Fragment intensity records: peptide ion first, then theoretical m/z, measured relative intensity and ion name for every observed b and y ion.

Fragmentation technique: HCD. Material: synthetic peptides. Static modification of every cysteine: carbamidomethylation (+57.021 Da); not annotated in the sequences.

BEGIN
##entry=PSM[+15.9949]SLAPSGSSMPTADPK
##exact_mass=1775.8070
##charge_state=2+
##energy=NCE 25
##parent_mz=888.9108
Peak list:
- [1533.656, 0.143] [b16]
- [1445.694, 0.038] [y15]
- [1418.629, 0.017] [b15]
- [1358.662, 0.026] [y14]
- [1245.578, 0.323] [y13]
- [1174.541, 1.000] [y12]
- [1149.491, 0.058] [b12]
- [1077.488, 0.036] [y11]
- [1018.451, 0.010] [b11]
- [990.456, 0.048] [y10]
- [846.403, 0.021] [y8]
- [844.387, 0.010] [b9]
- [796.868, 0.014] [y16^2]
- [787.365, 0.025] [b8]
- [759.371, 0.029] [y7]
- [700.333, 0.016] [b7]
- [628.330, 0.206] [y6]
- [623.293, 0.013] [y13^2]
- [603.281, 0.595] [b6]
- [587.774, 0.016] [y12^2]
- [532.244, 0.242] [b5]
- [430.230, 0.019] [y4]
- [419.159, 0.123] [b4]
- [359.193, 0.039] [y3]
- [332.127, 0.129] [b3]
- [244.166, 0.717] [y2]
- [185.092, 0.022] [b2]
- [147.113, 0.019] [y1]
END

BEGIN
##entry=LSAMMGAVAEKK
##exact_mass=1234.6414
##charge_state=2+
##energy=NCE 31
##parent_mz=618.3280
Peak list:
- [1122.565, 0.256] [y11]
- [1035.533, 0.399] [y10]
- [964.495, 0.477] [y9]
- [833.455, 0.928] [y8]
- [702.414, 1.000] [y7]
- [645.393, 0.135] [y6]
- [574.356, 0.146] [y5]
- [561.786, 0.339] [y11^2]
- [534.241, 0.017] [b5]
- [518.270, 0.231] [y10^2]
- [482.751, 0.148] [y9^2]
- [475.287, 0.174] [y4]
- [417.231, 0.086] [y8^2]
- [404.250, 0.077] [y3]
- [403.201, 0.107] [b4]
- [275.208, 0.219] [y2]
- [272.160, 0.260] [b3]
- [201.123, 0.231] [b2]
- [147.113, 0.125] [y1]
END

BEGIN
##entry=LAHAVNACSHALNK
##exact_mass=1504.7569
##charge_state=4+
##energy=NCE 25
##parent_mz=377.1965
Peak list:
- [829.398, 0.095] [y7]
- [669.368, 0.154] [y6]
- [606.336, 0.074] [b6]
- [592.796, 0.315] [y11^2]
- [582.336, 0.067] [y5]
- [557.277, 0.095] [y10^2]
- [507.743, 0.388] [y9^2]
- [492.293, 0.193] [b5]
- [464.898, 1.000] [y13^3]
- [453.891, 0.061] [b13^3]
- [450.721, 0.449] [y8^2]
- [445.277, 0.158] [y4]
- [441.219, 0.326] [y12^3]
- [415.203, 0.340] [y7^2]
- [393.224, 0.282] [b4]
- [374.240, 0.074] [y3]
- [371.854, 0.030] [y10^3]
- [339.190, 0.027] [b7^2]
- [335.188, 0.144] [y6^2]
- [322.187, 0.314] [b3]
- [303.672, 0.047] [b6^2]
- [300.817, 0.044] [y8^3]
- [291.672, 0.055] [y5^2]
- [261.156, 0.119] [y2]
- [246.650, 0.028] [b5^2]
- [147.113, 0.156] [y1]
END

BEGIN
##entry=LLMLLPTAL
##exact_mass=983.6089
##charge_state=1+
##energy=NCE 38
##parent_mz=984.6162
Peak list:
- [871.532, 0.122] [y8]
- [401.239, 0.201] [y4]
- [358.216, 0.574] [b3]
- [227.175, 1.000] [b2]
- [132.102, 0.067] [y1]
END

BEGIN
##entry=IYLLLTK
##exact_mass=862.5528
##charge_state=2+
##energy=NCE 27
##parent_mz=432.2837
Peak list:
- [750.476, 0.805] [y6]
- [587.413, 1.000] [y5]
- [503.323, 0.032] [b4]
- [474.329, 0.187] [y4]
- [390.239, 0.103] [b3]
- [375.742, 0.012] [y6^2]
- [361.245, 0.163] [y3]
- [277.155, 0.298] [b2]
- [248.160, 0.191] [y2]
- [147.113, 0.039] [y1]
END

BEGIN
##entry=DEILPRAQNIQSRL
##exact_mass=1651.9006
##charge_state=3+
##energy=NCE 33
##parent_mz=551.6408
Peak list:
- [1037.537, 0.006] [b9]
- [929.516, 0.014] [y8]
- [923.495, 0.004] [b8]
- [858.479, 0.006] [y7]
- [769.444, 0.003] [y13^2]
- [730.421, 0.013] [y6]
- [704.923, 0.506] [y12^2]
- [648.381, 0.651] [y11^2]
- [616.378, 0.014] [y5]
- [591.839, 1.000] [y10^2]
- [543.312, 0.027] [y9^2]
- [503.294, 0.067] [y4]
- [471.245, 0.005] [b4]
- [375.235, 0.019] [y3]
- [358.161, 0.133] [b3]
- [308.692, 0.004] [y5^2]
- [288.203, 0.005] [y2]
- [245.077, 0.520] [b2]
- [132.102, 0.082] [y1]
END

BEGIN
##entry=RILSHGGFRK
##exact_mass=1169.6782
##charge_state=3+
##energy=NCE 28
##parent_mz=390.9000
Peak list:
- [701.384, 0.050] [y6]
- [564.325, 1.000] [y5]
- [507.304, 0.188] [y4]
- [470.309, 0.701] [b4]
- [383.277, 0.133] [b3]
- [361.209, 0.028] [b7^2]
- [351.196, 0.161] [y6^2]
- [332.698, 0.037] [b6^2]
- [304.187, 0.270] [b5^2]
- [282.666, 0.045] [y5^2]
- [270.192, 0.054] [b2]
- [147.113, 0.090] [y1]
END